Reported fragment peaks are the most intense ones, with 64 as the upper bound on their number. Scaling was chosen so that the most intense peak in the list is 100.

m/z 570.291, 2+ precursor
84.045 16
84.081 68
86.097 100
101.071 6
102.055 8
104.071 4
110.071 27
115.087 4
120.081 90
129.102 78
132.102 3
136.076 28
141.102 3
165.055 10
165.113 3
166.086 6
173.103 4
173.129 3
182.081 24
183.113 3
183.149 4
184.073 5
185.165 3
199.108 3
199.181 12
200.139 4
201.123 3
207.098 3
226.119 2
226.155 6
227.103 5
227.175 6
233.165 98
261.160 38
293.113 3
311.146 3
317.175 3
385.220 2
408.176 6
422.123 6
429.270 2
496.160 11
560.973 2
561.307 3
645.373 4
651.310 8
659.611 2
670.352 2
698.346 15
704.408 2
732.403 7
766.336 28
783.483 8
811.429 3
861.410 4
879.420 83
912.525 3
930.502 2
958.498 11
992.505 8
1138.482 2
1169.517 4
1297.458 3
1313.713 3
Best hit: FLIDRSPEY, probability 99%
Theoretical neutral mass: 1138.5659 Da
Intensity explained: 65%
Bond coverage: 7 of 8
Protein match: BTB/POZ domain-containing protein KCTD9 (KCTD9, Q7L273)
Protein's organism: Homo sapiens
Precursor neutral mass: 1138.567 Da
Stretches of unproven order: P7-E8
Assigned peaks: {"84.05": "imm(E-H2O)", "86.10": "imm(L/I)", "102.06": "imm(E)", "120.08": "imm(F)", "136.08": "imm(Y)", "182.08": "y1", "199.11": "internal PE-CO", "199.18": "internal LI-CO", "227.10": "internal PE", "227.18": "internal LI", "233.17": "a2", "261.16": "b2", "293.11": "y2-H2O", "385.22": "internal IDR", "408.18": "y3", "645.37": "b5", "651.31": "y5", "704.41": "a6", "732.40": "b6", "766.34": "y6", "861.41": "y7-H2O", "879.42": "y7", "930.50": "a8", "958.50": "b8", "992.51": "y8"}

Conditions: Species in the dataset: Homo sapiens and Human immunodeficiency virus 1. The peptides were not produced by a protease digestion step. Instrument | Q Exactive HF.